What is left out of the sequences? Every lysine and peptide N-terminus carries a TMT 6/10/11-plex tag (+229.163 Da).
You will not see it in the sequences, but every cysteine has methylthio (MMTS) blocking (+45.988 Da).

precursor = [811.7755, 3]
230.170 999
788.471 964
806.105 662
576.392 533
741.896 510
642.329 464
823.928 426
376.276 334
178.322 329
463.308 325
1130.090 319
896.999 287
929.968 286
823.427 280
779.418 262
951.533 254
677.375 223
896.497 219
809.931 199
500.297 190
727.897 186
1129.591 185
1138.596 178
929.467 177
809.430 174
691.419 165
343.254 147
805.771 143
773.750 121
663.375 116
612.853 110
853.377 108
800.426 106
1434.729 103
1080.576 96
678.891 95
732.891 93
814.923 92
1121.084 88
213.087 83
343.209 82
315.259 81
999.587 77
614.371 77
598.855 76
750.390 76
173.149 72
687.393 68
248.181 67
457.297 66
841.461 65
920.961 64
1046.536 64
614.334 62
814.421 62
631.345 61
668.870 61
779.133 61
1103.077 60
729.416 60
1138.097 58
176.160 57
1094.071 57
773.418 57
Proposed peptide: unknown

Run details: Species sampled: Mus musculus. Peptides were produced with trypsin as the protease. Note that the instrument was Orbitrap Fusion Lumos.